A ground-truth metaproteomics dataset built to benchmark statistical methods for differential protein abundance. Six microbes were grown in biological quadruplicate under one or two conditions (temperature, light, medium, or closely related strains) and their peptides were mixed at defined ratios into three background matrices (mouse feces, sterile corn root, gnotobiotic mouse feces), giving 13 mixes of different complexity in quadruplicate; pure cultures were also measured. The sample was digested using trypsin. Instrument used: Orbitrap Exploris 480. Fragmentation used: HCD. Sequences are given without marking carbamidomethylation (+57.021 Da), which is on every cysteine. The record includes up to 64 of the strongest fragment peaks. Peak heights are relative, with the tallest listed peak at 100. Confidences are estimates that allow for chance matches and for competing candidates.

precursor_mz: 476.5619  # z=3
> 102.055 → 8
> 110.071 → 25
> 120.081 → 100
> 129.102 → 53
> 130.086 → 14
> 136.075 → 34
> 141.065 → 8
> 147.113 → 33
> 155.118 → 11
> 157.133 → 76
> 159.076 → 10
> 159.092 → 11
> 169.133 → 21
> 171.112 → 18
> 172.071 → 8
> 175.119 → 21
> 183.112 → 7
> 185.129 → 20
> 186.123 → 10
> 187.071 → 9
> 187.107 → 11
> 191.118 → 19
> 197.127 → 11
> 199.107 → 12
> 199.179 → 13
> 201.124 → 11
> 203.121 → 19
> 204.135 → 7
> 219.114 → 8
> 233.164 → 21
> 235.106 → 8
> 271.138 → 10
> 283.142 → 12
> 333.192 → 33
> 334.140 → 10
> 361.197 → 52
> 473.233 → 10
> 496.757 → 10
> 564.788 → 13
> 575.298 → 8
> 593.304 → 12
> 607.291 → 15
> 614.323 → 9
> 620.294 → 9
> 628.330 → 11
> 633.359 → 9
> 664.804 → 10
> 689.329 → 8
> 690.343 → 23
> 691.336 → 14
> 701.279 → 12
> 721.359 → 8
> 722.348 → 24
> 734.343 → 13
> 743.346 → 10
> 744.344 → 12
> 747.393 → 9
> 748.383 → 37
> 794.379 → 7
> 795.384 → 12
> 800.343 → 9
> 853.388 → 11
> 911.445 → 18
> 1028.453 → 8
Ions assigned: y1 147.113; y5 701.279; y6 800.343; y8 1028.453; y10(2+) 607.291; y11(2+) 664.804; b6 628.330; y1-H2O 129.102; y1-NH3 130.086; a2 187.107; Imm-E 102.055; Imm-Y 136.075
Proposed peptide: VDGKDIVDM[Oxidation]YEK (90%)
PTMs: oxidation on M9
Theoretical neutral mass: 1426.6650 Da
Precursor mass error: -0.8 ppm
Cleavages seen: 6 of 11
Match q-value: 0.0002
Neutral mass: 1426.664 Da
Order not shown by the fragments: G3-K4, D5-I6, D8-E11